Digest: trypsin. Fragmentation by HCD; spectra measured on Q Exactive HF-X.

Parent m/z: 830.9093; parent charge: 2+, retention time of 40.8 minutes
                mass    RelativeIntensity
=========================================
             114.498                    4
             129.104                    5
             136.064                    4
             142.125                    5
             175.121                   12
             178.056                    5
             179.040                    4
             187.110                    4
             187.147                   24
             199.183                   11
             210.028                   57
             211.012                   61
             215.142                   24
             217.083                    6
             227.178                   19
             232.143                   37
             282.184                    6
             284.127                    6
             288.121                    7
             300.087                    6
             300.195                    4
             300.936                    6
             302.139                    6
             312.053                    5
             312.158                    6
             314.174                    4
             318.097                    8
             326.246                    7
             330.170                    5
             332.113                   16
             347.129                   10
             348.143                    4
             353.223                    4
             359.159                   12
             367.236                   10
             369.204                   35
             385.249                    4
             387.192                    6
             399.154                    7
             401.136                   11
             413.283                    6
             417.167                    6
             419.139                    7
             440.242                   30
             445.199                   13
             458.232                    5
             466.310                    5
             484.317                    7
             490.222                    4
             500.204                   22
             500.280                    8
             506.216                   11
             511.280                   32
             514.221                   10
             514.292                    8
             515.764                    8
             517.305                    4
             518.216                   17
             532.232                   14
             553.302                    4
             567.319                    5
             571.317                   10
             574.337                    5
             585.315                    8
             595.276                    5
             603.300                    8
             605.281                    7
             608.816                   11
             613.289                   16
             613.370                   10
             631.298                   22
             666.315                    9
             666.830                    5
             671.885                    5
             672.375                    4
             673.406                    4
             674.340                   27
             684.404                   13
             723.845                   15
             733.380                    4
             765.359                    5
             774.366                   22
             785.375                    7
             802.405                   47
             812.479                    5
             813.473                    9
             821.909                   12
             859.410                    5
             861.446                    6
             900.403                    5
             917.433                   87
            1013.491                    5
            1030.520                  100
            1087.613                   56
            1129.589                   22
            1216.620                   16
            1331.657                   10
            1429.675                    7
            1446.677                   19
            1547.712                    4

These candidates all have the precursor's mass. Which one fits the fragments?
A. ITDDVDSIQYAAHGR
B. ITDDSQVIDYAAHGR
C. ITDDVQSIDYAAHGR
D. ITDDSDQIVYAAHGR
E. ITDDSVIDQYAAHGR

Result: E, ITDDSVIDQYAAHGR.

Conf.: confident
Fragment assignments: y1+ 175.12; SV internal 187.11; a2+ 187.15; b2+ 215.14; TD internal 217.08; y2+ 232.14; SVI-H2O internal 282.18; DSV-H2O internal 284.13; DDS-H2O internal 300.09; SVI internal 300.20; DSV internal 302.14; b3-H2O+ 312.16; DDS internal 318.10; b3+ 330.17; TDD internal 332.11; y3+ 369.20; DDSV internal 417.17; y4+ 440.24; b4+ 445.20; y5+ 511.28; b5-H2O+ 514.22; y9++ 515.76; b5+ 532.23; y11++ 608.82; b6-H2O+ 613.29; b6+ 631.30; y6+ 674.34; y13++ 723.85; y14-H2O++ 765.36; y14++ 774.37; y7-NH3+ 785.38; y7+ 802.41; prec-H2O++ 821.91; b8+ 859.41; y8-NH3+ 900.40; y8+ 917.43; y9-NH3+ 1013.49; y9+ 1030.52; y10+ 1129.59; y11+ 1216.62; y12+ 1331.66; b13+ 1429.68; y13+ 1446.68